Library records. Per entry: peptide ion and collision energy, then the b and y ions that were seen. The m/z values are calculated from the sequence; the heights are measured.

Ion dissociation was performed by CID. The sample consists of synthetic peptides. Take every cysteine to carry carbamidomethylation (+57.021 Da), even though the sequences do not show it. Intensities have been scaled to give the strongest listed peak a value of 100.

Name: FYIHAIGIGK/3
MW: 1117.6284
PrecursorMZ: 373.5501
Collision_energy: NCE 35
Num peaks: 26
147.1128 1 y1+
159.1128 1 y3++
187.6235 1 y4++
204.1343 4 y2+
244.1656 1 y5++
279.6841 1 y6++
281.1446 3 b4++
311.1390 9 b2+
316.6632 3 b5++
317.2183 2 y3+
348.2136 13 y7++
374.2398 1 y4+
404.7556 100 y8++
424.2231 1 b3+
458.2580 1 b8++
486.2873 31 y9++
486.7687 32 b9++
558.3610 9 y6+
561.2820 2 b4+
632.3191 1 b5+
695.4199 2 y7+
745.4032 1 b6+
802.4246 1 b7+
808.5040 1 y8+
915.5087 1 b8+
972.5302 1 b9+

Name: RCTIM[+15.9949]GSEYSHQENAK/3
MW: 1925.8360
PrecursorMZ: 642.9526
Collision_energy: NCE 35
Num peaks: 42
218.1499 6 y2+
266.1390 4 b4++
317.1390 3 b2+
332.1928 22 y3+
339.6567 9 b5++
363.6801 44 y6++
368.1674 4 b6++
407.1961 27 y7++
418.1867 7 b3+
461.2354 27 y4+
476.2048 5 b8++
488.7278 50 y8++
531.2708 39 b4+
553.2491 10 y9++
557.7365 8 b9++
589.2940 64 y5+
596.7651 8 y10++
601.2524 7 b10++
625.2758 34 y11++
669.7819 11 b11++
678.3062 36 b5+
698.7935 13 y12++
726.3529 69 y6+
733.8112 36 b12++
735.3276 30 b6+
755.3356 3 y13++
798.3325 58 b13++
805.8594 2 y14++
813.3849 88 y7+
822.3597 21 b7+
855.3539 60 b14++
885.8747 2 y15++
890.8725 100 b15++
951.4023 75 b8+
976.4483 42 y8+
1105.4908 12 y9+
1114.4656 14 b9+
1201.4977 13 b10+
1249.5443 5 y11+
1338.5565 3 b11+
1396.5797 1 y12+
1466.6151 1 b12+

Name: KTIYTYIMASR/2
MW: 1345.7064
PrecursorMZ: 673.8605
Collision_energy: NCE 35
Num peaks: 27
230.1499 5 b2+
262.1510 4 y2+
289.1600 1 y5++
304.1761 1 b5++
333.1881 11 y3+
343.2340 13 b3+
421.2155 1 y7++
442.2498 28 b7++
464.2286 23 y4+
502.7471 2 y8++
506.2973 10 b4+
507.7701 1 b8++
543.2886 5 b9++
559.2892 1 y9++
577.3126 24 y5+
607.3450 10 b5+
609.8130 5 y10++
740.3760 43 y6+
770.4083 10 b6+
841.4236 74 y7+
883.4924 9 b7+
1004.4870 100 y8+
1014.5328 5 b8+
1085.5699 7 b9+
1117.5710 71 y9+
1172.6021 4 b10+
1218.6188 100 y10+

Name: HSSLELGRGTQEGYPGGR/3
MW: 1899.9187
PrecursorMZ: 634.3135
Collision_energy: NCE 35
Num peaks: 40
193.6110 1 y4++
213.1108 1 b4++
225.0982 13 b2+
232.1404 1 y2+
289.1619 1 y3+
303.6534 1 y6++
312.1302 1 b3+
334.1741 1 b6++
368.1747 1 y7++
386.2146 6 y4+
425.2143 2 b4+
432.2039 1 y8++
440.7354 2 b8++
469.2462 2 b9++
511.2385 1 y10++
549.2780 2 y5+
554.2569 5 b5+
583.7993 5 b11++
589.2891 2 y11++
606.2994 11 y6+
617.7998 21 y12++
648.3206 3 b12++
667.3409 9 b6+
674.3419 23 y13++
724.3624 1 b7+
735.3420 3 y7+
738.8631 9 y14++
758.3630 6 b14++
795.4052 18 y15++
806.8893 1 b15++
838.9212 100 y16++
863.4006 3 y8+
863.9108 3 b17++
880.4636 1 b8+
882.4372 84 y17++
937.4850 1 b9+
964.4483 1 y9+
1021.4697 4 y10+
1038.5327 1 b10+
1589.8031 1 y15+

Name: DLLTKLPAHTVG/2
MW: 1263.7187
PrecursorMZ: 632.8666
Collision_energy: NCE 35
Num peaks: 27
229.1183 14 b2+
276.1554 3 y3+
291.1557 1 y6++
342.2024 13 b3+
391.2445 1 b7++
411.7452 2 y8++
413.2143 6 y4+
443.2500 22 b4+
462.2691 7 y9++
484.2514 4 y5+
495.2926 31 b9++
518.8111 30 y10++
545.8164 100 b10++
571.3450 12 b5+
575.3531 14 y11++
581.3042 61 y6+
595.3506 37 b11++
684.4291 32 b6+
694.3882 26 y7+
781.4818 5 b7+
822.4832 19 y8+
852.5189 15 b8+
923.5309 31 y9+
989.5778 16 b9+
1036.6150 8 y10+
1090.6255 2 b10+
1149.6990 1 y11+

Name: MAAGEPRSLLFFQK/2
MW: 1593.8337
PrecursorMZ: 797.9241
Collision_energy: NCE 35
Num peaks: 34
274.1220 6 b3+
275.1714 7 y2+
331.1435 3 b4+
357.1736 5 b7++
400.6896 1 b8++
422.2398 25 y3+
457.2317 2 b9++
460.1860 9 b5+
513.7737 5 b10++
519.8083 4 y8++
557.2388 2 b6+
568.3348 40 y9++
569.3082 39 y4+
587.3079 13 b11++
632.8561 6 y10++
660.8421 11 b12++
661.3668 30 y11++
682.3923 24 y5+
713.3399 14 b7+
724.8714 17 b13++
732.4039 90 y13++
800.3719 1 b8+
882.5084 5 y7+
913.4560 22 b9+
1026.5400 75 b10+
1038.6095 4 y8+
1135.6622 73 y9+
1173.6085 100 b11+
1264.7048 3 y10+
1320.6769 79 b12+
1321.7263 52 y11+
1392.7634 5 y12+
1448.7355 46 b13+
1463.8005 1 y13+

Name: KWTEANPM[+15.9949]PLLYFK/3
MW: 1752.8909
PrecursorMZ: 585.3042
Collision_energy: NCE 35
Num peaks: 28
229.1259 1 y3++
285.6679 1 y4++
294.1812 3 y2+
315.1815 1 b2+
342.2100 1 y5++
390.7364 10 y6++
414.2060 6 b7++
416.2292 1 b3+
457.2445 3 y3+
464.2541 1 y7++
487.7237 29 b8++
512.7805 100 y8++
569.8019 6 y9++
570.3286 5 y4+
592.7921 1 b10++
605.3204 1 y10++
616.3090 4 b5+
649.3341 2 b11++
669.8417 1 y11++
683.4127 1 y5+
730.3519 35 b6+
780.4655 36 y6+
804.4000 1 b13++
827.4046 1 b7+
927.5009 1 y7+
974.4400 2 b8+
1024.5536 4 y8+
1071.4928 1 b9+

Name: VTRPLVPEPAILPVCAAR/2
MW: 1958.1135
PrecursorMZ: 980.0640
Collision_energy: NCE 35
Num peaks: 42
317.1932 1 y3+
357.2245 14 b3+
454.2773 2 b4+
477.2238 1 y4+
485.7787 1 y9++
495.2926 1 b9++
530.8111 2 b10++
534.3051 2 y10++
567.3613 6 b5+
576.2922 2 y5+
587.3531 2 b11++
647.3528 3 y12++
666.4297 13 b6+
673.3450 13 y6+
692.4216 3 b13++
696.8870 2 y13++
753.4291 3 y14++
763.4825 5 b7+
786.4291 9 y7+
801.9554 5 y15++
821.9711 3 b15++
857.4896 6 b16++
880.0060 10 y16++
892.5251 70 b8+
899.5131 7 y8+
930.5298 8 y17++
970.5502 6 y9+
989.5778 1 b9+
1060.6150 9 b10+
1067.6030 92 y10+
1173.6990 13 b11+
1196.6456 4 y11+
1286.7831 36 b12+
1293.6984 100 y12+
1383.8358 1 b13+
1392.7667 8 y13+
1482.9043 7 b14+
1505.8508 2 y14+
1602.9036 64 y15+
1713.9720 2 b16+
1759.0048 1 y16+
1785.0092 13 b17+

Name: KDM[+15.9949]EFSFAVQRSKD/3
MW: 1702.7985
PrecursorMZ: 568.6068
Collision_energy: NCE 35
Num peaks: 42
175.0895 1 y3++
196.0859 1 b3++
244.1292 2 b2+
253.1401 1 y4++
260.6072 1 b4++
262.1397 2 y2+
317.1694 4 y5++
334.1414 1 b5++
349.1718 4 y3+
366.7036 13 y6++
377.6574 2 b6++
391.1646 2 b3+
402.2221 13 y7++
451.1917 4 b7++
475.7563 9 y8++
486.7102 14 b8++
505.2729 15 y4+
519.2723 8 y9++
520.2072 6 b4+
536.2444 12 b9++
592.8066 9 y10++
600.2737 7 b10++
633.3315 43 y5+
657.3279 5 y11++
667.2756 7 b5+
678.3243 14 b11++
721.8403 16 b12++
730.8456 14 y12++
732.3999 40 y6+
754.3076 26 b6+
785.8878 28 b13++
788.3590 100 y13++
803.4370 23 y7+
901.3760 25 b7+
950.5054 3 y8+
972.4131 26 b8+
1037.5375 2 y9+
1071.4816 3 b9+
1184.6058 1 y10+
1199.5402 1 b10+
1313.6484 1 y11+
1442.6732 1 b12+